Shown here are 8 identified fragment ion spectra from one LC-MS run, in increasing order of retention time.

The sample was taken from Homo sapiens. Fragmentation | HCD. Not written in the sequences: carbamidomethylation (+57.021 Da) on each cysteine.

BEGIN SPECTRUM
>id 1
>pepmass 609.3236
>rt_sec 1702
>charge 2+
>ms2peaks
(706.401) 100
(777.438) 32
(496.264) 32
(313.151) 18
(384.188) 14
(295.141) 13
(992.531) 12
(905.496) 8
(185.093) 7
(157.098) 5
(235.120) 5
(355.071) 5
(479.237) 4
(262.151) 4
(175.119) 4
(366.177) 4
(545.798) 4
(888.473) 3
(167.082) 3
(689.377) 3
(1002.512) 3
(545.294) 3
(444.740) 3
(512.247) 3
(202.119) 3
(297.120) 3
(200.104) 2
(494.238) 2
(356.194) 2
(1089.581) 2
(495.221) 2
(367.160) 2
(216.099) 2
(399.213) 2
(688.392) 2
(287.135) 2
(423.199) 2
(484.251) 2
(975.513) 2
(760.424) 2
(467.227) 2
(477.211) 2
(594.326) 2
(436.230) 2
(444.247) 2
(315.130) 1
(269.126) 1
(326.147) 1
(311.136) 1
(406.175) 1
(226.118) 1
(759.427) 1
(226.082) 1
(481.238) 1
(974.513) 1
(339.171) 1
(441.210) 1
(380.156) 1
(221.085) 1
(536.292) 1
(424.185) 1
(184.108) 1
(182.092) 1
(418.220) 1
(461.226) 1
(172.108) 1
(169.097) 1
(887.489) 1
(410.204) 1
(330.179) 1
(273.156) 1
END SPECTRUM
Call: GAPSQAPLPHSR, 0.99
Elemental formula: C52H84N18O16
Calculated mass: 1216.6313 Da
Observed mass: 1216.633 Da
Stretches of unproven order: G1-A2, P7-L8
Peaks accounted for:
* 157.10 = int(PS-CO)
* 167.08 = int(PS-H2O)
* 169.10 = int(AP)
* 172.11 = int(QA-CO)
* 175.12 = y1
* 185.09 = int(PS)
* 200.10 = int(QA)
* 216.10 = int(SQ)
* 226.12 = b3
* 235.12 = int(PH)
* 262.15 = y2
* 269.13 = int(SQA-H2O)
* 287.14 = int(SQA)
* 295.14 = b4-H2O
* 313.15 = b4
* 384.19 = int(APSQ)
* 399.21 = y3
* 423.20 = b5-H2O
* 424.19 = b5-NH3
* 441.21 = b5
* 444.25 = y8-H2O²⁺
* 444.74 = y8-NH3²⁺
* 479.24 = y4-NH3
* 481.24 = int(PSQAP)
* 484.25 = a6
* 494.24 = b6-H2O
* 495.22 = b6-NH3
* 496.26 = y4
* 512.25 = b6
* 536.29 = y10-H2O²⁺
* 545.29 = y10²⁺
* 545.80 = y10²⁺ iso1
* 594.33 = int(PSQAPL)
* 688.39 = y6-H2O
* 689.38 = y6-NH3
* 706.40 = y6
* 759.43 = y7-H2O
* 777.44 = y7
* 887.49 = y8-H2O
* 888.47 = y8-NH3
* 905.50 = y8
* 974.51 = y9-H2O
* 992.53 = y9
* 1089.58 = y10

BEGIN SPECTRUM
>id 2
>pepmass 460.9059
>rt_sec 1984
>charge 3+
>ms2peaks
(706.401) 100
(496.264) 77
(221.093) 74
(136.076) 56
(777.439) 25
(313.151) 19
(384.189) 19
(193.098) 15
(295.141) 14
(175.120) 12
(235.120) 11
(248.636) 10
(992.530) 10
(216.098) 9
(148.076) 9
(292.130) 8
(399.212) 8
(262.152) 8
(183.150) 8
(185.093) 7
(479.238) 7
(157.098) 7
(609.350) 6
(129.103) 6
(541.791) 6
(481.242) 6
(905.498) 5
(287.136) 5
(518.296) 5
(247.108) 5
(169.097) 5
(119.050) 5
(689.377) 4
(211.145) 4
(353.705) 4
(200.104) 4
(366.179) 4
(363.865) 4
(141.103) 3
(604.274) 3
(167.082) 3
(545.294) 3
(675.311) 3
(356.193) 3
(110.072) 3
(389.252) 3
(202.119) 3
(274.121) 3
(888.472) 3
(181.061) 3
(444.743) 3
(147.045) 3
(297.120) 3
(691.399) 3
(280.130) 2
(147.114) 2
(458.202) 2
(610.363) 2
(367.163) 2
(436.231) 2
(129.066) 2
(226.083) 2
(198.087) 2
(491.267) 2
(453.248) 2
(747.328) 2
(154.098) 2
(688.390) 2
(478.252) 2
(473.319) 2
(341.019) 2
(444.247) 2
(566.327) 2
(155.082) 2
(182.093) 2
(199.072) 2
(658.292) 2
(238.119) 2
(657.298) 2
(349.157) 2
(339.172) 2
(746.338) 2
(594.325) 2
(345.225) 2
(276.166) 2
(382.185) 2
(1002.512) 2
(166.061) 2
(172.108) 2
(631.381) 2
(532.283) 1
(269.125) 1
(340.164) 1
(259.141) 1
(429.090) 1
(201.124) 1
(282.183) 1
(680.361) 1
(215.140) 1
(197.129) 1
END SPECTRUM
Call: YGAPSQAPLPHSR, 0.99
Elemental formula: C61H93N19O18
Calculated mass: 1379.6946 Da
Observed mass: 1379.696 Da
Stretches of unproven order: Y1-G2
Peaks accounted for:
* 110.07 = Imm-H
* 129.07 = int(GA)
* 136.08 = Imm-Y
* 141.10 = int(AP-CO)
* 157.10 = int(PS-CO)
* 167.08 = int(PS-H2O)
* 169.10 = int(AP)
* 172.11 = int(QA-CO)
* 175.12 = y1
* 183.15 = int(PL-CO)
* 185.09 = int(PS)
* 193.10 = a2
* 198.09 = int(SQ-H2O)
* 200.10 = int(QA)
* 211.15 = int(PL)
* 216.10 = int(SQ)
* 221.09 = b2
* 235.12 = int(PH)
* 248.64 = y4²⁺
* 262.15 = y2
* 269.13 = int(SQA-H2O)
* 274.12 = b3-H2O
* 282.18 = int(APL)
* 287.14 = int(SQA)
* 292.13 = b3
* 295.14 = int(PSQ-H2O)
* 313.15 = int(PSQ)
* 353.71 = y6²⁺
* 363.87 = y10³⁺
* 382.19 = y3-NH3
* 384.19 = int(APSQ)
* 399.21 = y3
* 444.25 = y8-H2O²⁺
* 444.74 = y8-NH3²⁺
* 453.25 = y8²⁺
* 458.20 = b5-H2O
* 478.25 = y4-H2O
* 479.24 = y4-NH3
* 481.24 = int(PSQAP)
* 496.26 = y4
* 545.29 = y10²⁺
* 594.33 = int(PSQAPL)
* 604.27 = b6
* 609.35 = y5
* 657.30 = b7-H2O
* 675.31 = b7
* 688.39 = y6-H2O
* 689.38 = y6-NH3
* 706.40 = y6
* 777.44 = y7
* 888.47 = y8-NH3
* 905.50 = y8
* 992.53 = y9

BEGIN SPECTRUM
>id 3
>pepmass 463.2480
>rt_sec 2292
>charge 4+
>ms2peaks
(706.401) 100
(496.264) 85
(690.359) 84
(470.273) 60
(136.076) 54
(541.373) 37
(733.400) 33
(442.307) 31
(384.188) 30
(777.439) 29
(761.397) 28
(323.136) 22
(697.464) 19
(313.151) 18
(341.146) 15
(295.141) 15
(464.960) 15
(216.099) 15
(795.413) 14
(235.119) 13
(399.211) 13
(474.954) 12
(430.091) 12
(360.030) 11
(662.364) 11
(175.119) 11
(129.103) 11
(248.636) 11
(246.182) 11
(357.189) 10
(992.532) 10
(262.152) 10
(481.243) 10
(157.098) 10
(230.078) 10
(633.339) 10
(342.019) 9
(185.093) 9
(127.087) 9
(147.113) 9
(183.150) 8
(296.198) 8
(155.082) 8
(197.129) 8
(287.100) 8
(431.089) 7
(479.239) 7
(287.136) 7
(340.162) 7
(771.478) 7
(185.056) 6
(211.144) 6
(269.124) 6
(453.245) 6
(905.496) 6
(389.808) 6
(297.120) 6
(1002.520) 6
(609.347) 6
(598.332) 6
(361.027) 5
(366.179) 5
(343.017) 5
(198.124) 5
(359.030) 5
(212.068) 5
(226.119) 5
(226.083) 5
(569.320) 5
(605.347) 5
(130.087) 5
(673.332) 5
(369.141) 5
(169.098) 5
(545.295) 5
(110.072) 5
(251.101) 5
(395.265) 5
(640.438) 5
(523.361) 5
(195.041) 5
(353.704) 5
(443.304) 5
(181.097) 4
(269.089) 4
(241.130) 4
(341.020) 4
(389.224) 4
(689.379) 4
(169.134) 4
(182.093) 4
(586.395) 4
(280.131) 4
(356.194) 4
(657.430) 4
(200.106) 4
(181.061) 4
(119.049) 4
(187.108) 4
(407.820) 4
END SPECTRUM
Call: VGQALYGAPSQAPLPHSR with an M+1 precursor, 0.90
Elemental formula: C82H129N25O24
Calculated mass: 1847.9642 Da
Observed mass: 1848.963 Da (M+1 peak)
Stretches of unproven order: V1-G2, Q3-A4, L5-A8
Peaks accounted for:
* 110.07 = Imm-H
* 129.10 = a2
* 136.08 = Imm-Y
* 157.10 = b2
* 175.12 = y1
* 200.11 = y3²⁺
* 226.12 = int(GAP)
* 248.64 = y4²⁺
* 262.15 = y2
* 269.12 = int(SQA-H2O)
* 287.14 = int(SQA)
* 295.14 = int(PSQ-H2O)
* 313.15 = int(PSQ)
* 353.70 = y6²⁺
* 356.19 = b4
* 384.19 = int(APSQ)
* 389.22 = y7²⁺
* 399.21 = y3
* 479.24 = y4-NH3
* 481.24 = int(PSQAP)
* 496.26 = y4
* 545.30 = y10²⁺
* 609.35 = y5
* 689.38 = y6-NH3
* 706.40 = y6
* 777.44 = y7
* 905.50 = y8
* 992.53 = y9

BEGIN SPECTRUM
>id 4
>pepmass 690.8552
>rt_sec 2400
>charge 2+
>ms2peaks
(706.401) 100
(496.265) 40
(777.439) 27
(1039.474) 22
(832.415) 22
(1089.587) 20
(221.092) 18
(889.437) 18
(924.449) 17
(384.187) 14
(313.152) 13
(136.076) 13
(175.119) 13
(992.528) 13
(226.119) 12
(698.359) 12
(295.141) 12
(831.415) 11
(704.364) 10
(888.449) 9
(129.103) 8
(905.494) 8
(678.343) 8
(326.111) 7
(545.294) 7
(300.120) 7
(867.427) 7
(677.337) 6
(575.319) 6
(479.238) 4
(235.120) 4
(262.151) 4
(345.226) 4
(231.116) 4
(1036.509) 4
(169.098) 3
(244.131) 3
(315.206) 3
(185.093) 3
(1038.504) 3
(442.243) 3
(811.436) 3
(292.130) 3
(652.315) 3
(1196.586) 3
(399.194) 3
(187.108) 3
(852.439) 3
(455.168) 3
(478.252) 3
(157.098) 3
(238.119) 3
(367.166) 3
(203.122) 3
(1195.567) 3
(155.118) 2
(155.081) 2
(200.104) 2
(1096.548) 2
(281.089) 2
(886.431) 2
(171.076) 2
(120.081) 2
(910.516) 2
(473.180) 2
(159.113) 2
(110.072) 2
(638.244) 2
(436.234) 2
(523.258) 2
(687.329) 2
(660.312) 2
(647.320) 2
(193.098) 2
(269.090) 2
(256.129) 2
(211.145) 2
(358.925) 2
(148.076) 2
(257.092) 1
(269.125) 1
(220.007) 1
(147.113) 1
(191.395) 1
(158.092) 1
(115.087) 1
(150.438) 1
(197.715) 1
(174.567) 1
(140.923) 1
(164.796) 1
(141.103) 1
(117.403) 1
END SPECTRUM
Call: YGAPSQAPLPHSR, 0.99
Elemental formula: C61H93N19O18
Calculated mass: 1379.6946 Da
Observed mass: 1379.696 Da
Stretches of unproven order: Y1-G2, P8-L9, P10-H11
Peaks accounted for:
* 110.07 = Imm-H
* 136.08 = Imm-Y
* 141.10 = int(AP-CO)
* 157.10 = int(PS-CO)
* 158.09 = y1-NH3
* 169.10 = int(AP)
* 175.12 = y1
* 185.09 = int(PS)
* 193.10 = a2
* 200.10 = int(QA)
* 211.15 = int(PL)
* 221.09 = b2
* 226.12 = int(GAP)
* 235.12 = int(PH)
* 238.12 = int(APS-H2O)
* 256.13 = int(APS)
* 262.15 = y2
* 292.13 = b3
* 295.14 = int(PSQ-H2O)
* 313.15 = int(PSQ)
* 384.19 = int(APSQ)
* 478.25 = y4-H2O
* 479.24 = y4-NH3
* 496.27 = y4
* 545.29 = y10²⁺
* 706.40 = y6
* 777.44 = y7
* 867.43 = b9-H2O
* 905.49 = y8
* 992.53 = y9
* 1089.59 = y10

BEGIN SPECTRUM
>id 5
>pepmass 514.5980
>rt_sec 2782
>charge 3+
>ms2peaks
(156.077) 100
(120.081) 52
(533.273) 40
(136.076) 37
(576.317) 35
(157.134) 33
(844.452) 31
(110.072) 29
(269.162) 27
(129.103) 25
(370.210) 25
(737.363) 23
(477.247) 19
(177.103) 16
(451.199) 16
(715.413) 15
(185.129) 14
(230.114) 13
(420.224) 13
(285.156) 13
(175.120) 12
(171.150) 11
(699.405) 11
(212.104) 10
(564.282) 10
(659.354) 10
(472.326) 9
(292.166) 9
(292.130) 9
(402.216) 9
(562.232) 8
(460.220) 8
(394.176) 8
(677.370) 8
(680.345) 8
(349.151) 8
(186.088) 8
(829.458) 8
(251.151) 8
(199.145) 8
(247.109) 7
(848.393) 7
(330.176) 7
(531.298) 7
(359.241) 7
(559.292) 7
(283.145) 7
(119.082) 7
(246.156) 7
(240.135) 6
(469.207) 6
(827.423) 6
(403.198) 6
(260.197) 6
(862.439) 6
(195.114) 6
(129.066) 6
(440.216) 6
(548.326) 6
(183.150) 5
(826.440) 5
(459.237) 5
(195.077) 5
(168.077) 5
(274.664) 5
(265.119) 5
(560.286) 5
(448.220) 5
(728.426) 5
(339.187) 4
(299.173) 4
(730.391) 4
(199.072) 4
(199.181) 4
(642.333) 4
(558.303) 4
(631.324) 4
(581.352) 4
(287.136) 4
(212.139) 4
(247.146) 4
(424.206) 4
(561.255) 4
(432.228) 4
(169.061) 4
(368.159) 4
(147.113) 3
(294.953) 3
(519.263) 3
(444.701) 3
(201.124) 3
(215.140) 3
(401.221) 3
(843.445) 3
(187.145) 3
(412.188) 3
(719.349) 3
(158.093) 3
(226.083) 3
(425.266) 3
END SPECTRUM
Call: KYQGVTQGFYTIH, 0.99
Elemental formula: C72H104N18O20
Calculated mass: 1540.7674 Da
Observed mass: 1540.772 Da
Stretches of unproven order: K1-Y2
Peaks accounted for:
* 110.07 = Imm-H
* 120.08 = Imm-F
* 136.08 = Imm-Y
* 156.08 = y1
* 158.09 = int(QG-CO)
* 186.09 = int(QG)
* 187.15 = int(TI-CO)
* 201.12 = int(VT)
* 212.10 = int(TQ-H2O)
* 215.14 = int(TI)
* 230.11 = int(TQ)
* 247.11 = int(YT-H2O)
* 251.15 = y2-H2O
* 265.12 = int(YT)
* 269.16 = y2
* 285.16 = int(QGV)
* 287.14 = int(TQG)
* 292.13 = int(YQ)
* 292.17 = b2
* 339.19 = b6²⁺
* 349.15 = int(YQG)
* 368.16 = int(GFY)
* 370.21 = y3
* 394.18 = int(FYT-H2O)
* 402.22 = b3-H2O
* 403.20 = b3-NH3
* 412.19 = int(FYT)
* 420.22 = b3
* 424.21 = y7-H2O²⁺
* 448.22 = int(YQGV)
* 459.24 = b4-H2O
* 460.22 = b4-NH3
* 469.21 = int(GFYT)
* 477.25 = b4
* 533.27 = y4
* 558.30 = b5-H2O
* 559.29 = b5-NH3
* 576.32 = b5
* 659.35 = b6-H2O
* 677.37 = b6
* 680.35 = y5
* 719.35 = y6-H2O
* 737.36 = y6
* 848.39 = y7-NH3
* 862.44 = b8

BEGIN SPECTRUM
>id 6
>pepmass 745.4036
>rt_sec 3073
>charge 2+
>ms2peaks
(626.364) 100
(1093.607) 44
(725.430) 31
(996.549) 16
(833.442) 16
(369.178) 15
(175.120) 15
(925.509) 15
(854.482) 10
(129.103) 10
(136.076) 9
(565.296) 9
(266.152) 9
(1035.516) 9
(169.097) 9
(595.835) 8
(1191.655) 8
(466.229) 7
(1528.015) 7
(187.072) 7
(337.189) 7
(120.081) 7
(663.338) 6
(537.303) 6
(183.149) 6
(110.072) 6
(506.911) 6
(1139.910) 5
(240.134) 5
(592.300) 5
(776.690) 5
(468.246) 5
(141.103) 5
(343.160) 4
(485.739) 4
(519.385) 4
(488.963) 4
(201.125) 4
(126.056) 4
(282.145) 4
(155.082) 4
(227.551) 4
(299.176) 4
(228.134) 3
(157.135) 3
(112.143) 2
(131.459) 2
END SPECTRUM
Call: GELPPAAEVPGPLSR, 0.99
Elemental formula: C66H108N18O21
Calculated mass: 1488.7936 Da
Observed mass: 1488.793 Da
Stretches of unproven order: G1-E2, P10-S14
Peaks accounted for:
* 141.10 = int(PA-CO)
* 155.08 = int(PG)
* 169.10 = int(PA)
* 175.12 = y1
* 187.07 = b2
* 201.13 = int(LS)
* 240.13 = int(PAA)
* 266.15 = int(PPA)
* 282.15 = b3-H2O
* 337.19 = int(PPAA)
* 369.18 = int(PAAE)
* 466.23 = int(PPAAE)
* 468.25 = int(PAAEV)
* 537.30 = a6
* 565.30 = b6
* 595.84 = y12²⁺
* 626.36 = y6
* 725.43 = y7
* 854.48 = y8
* 925.51 = y9
* 996.55 = y10
* 1093.61 = y11

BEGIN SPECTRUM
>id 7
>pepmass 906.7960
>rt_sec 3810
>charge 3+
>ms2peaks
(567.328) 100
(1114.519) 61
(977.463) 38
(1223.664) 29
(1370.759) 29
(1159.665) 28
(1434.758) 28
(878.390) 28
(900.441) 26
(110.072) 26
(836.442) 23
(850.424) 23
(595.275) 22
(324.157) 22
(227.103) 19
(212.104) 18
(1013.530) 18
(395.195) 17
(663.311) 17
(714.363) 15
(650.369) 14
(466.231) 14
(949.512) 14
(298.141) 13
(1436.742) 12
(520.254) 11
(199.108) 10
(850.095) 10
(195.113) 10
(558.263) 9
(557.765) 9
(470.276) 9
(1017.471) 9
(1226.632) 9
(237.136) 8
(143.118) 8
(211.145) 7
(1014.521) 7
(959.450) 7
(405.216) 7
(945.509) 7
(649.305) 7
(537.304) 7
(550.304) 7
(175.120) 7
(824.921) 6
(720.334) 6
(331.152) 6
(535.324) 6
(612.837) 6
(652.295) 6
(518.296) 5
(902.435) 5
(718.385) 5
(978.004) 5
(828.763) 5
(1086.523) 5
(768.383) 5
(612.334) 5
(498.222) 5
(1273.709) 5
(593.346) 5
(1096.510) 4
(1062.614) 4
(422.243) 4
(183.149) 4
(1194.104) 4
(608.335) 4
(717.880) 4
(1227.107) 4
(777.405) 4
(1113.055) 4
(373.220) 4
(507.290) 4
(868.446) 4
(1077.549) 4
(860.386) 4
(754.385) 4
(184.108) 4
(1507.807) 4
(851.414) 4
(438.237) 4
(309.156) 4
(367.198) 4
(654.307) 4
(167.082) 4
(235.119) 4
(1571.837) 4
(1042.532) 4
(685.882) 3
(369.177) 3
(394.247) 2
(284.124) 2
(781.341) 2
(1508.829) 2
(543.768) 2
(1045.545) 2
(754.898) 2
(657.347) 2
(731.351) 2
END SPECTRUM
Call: GLPPEAAEGPEVHPNPLLWM(+15.99)PPPTR, 0.99
Elemental formula: C124H188N32O35S
Calculated mass: 2717.3636 Da
Observed mass: 2717.366 Da
Stretches of unproven order: G1-L2, P3-E5, A7-V12, P14-N15, P16-L17, P23-T24
Peaks accounted for:
* 110.07 = Imm-H
* 143.12 = a2
* 175.12 = y1
* 284.12 = int(EGP)
* 298.14 = int(PEA)
* 309.16 = int(PNP)
* 324.16 = int(PPE)
* 369.18 = int(PEAA)
* 373.22 = y3
* 395.20 = int(PPEA)
* 422.24 = int(PNPL)
* 466.23 = int(PPEAA)
* 470.28 = y4
* 498.22 = int(PEAAE)
* 535.32 = int(PNPLL)
* 550.30 = y5-NH3
* 567.33 = y5
* 595.28 = int(PPEAAE)
* 612.33 = y10²⁺
* 612.84 = y10²⁺ iso1
* 657.35 = int(PLLWM(+15.99))
* 685.88 = y12-CH4SO²⁺
* 714.36 = y6
* 717.88 = y12²⁺
* 718.39 = y12²⁺ iso1
* 777.41 = y13-H2O²⁺
* 836.44 = y7-CH4SO
* 850.10 = y23³⁺
* 850.42 = y23³⁺ iso1
* 900.44 = y7
* 1013.53 = y8
* 1045.55 = y19-CH4SO²⁺
* 1062.61 = y9-CH4SO
* 1077.55 = y19²⁺
* 1113.06 = y20²⁺
* 1159.67 = y10-CH4SO
* 1223.66 = y10
* 1273.71 = y11-CH4SO
* 1370.76 = y12-CH4SO
* 1434.76 = y12
* 1571.84 = y13

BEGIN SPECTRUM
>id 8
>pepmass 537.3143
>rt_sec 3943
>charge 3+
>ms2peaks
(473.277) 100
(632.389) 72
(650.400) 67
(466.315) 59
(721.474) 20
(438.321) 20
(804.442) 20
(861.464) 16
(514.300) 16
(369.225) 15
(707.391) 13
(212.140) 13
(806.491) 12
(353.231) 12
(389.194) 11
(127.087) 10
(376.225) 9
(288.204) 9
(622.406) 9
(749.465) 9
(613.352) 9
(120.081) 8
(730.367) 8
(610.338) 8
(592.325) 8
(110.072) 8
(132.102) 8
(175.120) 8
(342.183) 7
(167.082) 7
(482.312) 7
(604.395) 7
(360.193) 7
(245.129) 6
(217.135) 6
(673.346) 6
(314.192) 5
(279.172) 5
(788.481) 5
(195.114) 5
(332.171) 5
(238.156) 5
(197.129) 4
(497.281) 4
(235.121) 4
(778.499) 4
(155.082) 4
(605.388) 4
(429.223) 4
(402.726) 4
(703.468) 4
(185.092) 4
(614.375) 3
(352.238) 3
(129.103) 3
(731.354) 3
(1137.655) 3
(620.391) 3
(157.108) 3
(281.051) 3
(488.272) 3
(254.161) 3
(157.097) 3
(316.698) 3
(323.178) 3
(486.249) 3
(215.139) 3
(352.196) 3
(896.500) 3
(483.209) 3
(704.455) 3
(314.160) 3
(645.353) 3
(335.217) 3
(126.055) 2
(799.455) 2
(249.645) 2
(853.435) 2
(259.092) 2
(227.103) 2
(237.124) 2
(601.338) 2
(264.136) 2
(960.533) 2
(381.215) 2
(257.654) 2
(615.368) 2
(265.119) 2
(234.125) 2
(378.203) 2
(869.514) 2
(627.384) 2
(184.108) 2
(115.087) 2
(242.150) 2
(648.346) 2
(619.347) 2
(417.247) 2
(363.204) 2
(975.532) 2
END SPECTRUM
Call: RPVLPSVGPPHPPFL, 0.99
Elemental formula: C78H120N20O17
Calculated mass: 1608.9140 Da
Observed mass: 1608.921 Da
Stretches of unproven order: R1-P2, P5-S6
Peaks accounted for:
* 110.07 = Imm-H
* 120.08 = Imm-F
* 127.09 = int(GP-CO)
* 129.10 = int(VG-CO)
* 132.10 = y1
* 155.08 = int(GP)
* 157.10 = int(VG)
* 167.08 = int(PS-H2O)
* 185.09 = int(PS)
* 195.11 = int(PP)
* 197.13 = int(PV)
* 217.14 = int(PF-CO)
* 235.12 = int(PH)
* 245.13 = int(PF)
* 254.16 = b2
* 279.17 = y2
* 316.70 = b6-H2O²⁺
* 332.17 = int(PPH)
* 335.22 = b3-H2O
* 342.18 = int(PPF)
* 353.23 = b3
* 376.23 = y3
* 389.19 = int(GPPH)
* 402.73 = y7²⁺
* 429.22 = int(PPHP)
* 438.32 = a4
* 466.32 = b4
* 473.28 = y4
* 610.34 = y5
* 622.41 = a6
* 632.39 = b6-H2O
* 650.40 = b6
* 673.35 = int(PPHPPF)
* 707.39 = y6
* 721.47 = a7
* 749.47 = b7
* 778.50 = a8
* 788.48 = b8-H2O
* 804.44 = y7
* 806.49 = b8
* 861.46 = y8
* 960.53 = y9
* 1137.66 = b11